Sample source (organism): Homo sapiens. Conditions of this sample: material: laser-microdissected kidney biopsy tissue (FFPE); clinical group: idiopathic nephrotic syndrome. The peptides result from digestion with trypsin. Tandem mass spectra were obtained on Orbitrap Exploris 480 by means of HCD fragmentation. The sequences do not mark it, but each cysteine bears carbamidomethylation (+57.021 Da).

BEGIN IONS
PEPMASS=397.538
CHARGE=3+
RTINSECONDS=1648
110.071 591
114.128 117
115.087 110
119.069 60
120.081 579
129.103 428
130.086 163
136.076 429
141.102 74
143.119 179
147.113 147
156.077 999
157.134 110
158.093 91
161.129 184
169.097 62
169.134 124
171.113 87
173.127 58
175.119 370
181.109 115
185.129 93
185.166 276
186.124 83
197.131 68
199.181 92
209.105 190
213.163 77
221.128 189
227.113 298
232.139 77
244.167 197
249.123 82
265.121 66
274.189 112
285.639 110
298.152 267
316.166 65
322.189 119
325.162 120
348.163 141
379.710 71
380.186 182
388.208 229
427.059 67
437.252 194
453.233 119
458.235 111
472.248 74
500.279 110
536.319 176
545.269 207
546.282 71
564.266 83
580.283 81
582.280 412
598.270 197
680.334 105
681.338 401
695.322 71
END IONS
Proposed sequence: LAHMEP[Oxidation]VVAAH (confidence 65%); or LAHM[Oxidation]EPVVAAH (confidence 30%)
Source protein: Haloacid dehalogenase-like hydrolase domain-containing protein 3 (HDHD3, Q9BSH5)
Organism: Homo sapiens
Neutral mass: 1189.592 Da
Peak annotations (best match): {"110.071": "imm H", "156.077": "y1", "157.134": "a2", "185.129": "b2", "209.105": "y2-H2O", "227.113": "y2", "298.152": "y3", "322.189": "b3", "348.163": "b6 2+", "453.233": "b4", "564.266": "b5-H2O", "582.280": "b5", "695.322": "b6"}